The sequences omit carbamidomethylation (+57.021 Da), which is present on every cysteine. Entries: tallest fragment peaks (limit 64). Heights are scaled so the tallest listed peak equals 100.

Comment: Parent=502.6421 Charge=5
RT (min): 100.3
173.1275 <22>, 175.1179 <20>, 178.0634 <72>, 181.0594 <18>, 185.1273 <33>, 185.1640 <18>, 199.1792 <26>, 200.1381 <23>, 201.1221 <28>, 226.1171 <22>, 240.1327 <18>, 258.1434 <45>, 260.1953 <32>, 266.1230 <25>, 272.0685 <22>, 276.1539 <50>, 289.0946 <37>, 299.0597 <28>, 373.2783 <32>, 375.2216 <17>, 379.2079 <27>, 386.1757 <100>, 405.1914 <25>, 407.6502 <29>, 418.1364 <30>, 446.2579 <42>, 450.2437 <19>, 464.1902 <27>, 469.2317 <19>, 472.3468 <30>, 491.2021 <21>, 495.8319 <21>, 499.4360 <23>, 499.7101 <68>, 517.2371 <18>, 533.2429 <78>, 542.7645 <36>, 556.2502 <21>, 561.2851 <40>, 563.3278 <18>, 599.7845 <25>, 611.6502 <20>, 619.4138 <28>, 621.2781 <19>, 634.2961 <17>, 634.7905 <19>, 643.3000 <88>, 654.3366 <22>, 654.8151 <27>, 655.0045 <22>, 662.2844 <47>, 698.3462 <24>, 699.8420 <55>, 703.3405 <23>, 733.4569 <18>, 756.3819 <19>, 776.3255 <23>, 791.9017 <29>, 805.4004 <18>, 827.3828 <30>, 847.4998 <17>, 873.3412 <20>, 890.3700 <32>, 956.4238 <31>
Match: CQEMGAHLAILSNKEEHDAVEK (prob. 99%)
PTMs: only the fixed ones; Molecular formula: C104H169N31O37S2; Calculated monoisotopic mass: 2508.1737 Da; Explained intensity: 51%; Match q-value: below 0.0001; Protein's organism: Sparus aurata; Precursor neutral mass: 2508.174 Da; Residues the ladder does not order: C1-Q2, G5-A6, E21-K22
Labelled peaks:
y2 276.1539
y3 375.2216
y4 446.2579
y5 561.2851
y6 698.3462
y7 827.3828
y8 956.4238
y9²⁺ 542.7645
y10²⁺ 599.7845
y11²⁺ 643.3000
y12²⁺ 699.8420
y13²⁺ 756.3819
y14²⁺ 791.9017
y16³⁺ 611.6502
y18³⁺ 654.3366
b2 289.0946
b3 418.1364
b7²⁺ 407.6502
b8²⁺ 464.1902
b9²⁺ 499.7101
b10²⁺ 556.2502
y2-H2O 258.1434
y7-H2O²⁺ 405.1914
y11-H2O²⁺ 634.2961
y11-NH3²⁺ 634.7905
b2-NH3 272.0685
int LS-CO 173.1275
int LA 185.1273
int LS 201.1221
int GAH 266.1230
int GAHL 379.2079

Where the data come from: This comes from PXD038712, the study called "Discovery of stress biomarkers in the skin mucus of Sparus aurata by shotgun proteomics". Sample source (organism): Sparus aurata. Conditions of this sample: material: skin mucus; treatment: hypoxia. The digesting enzyme was trypsin. The measurements were made on Q Exactive.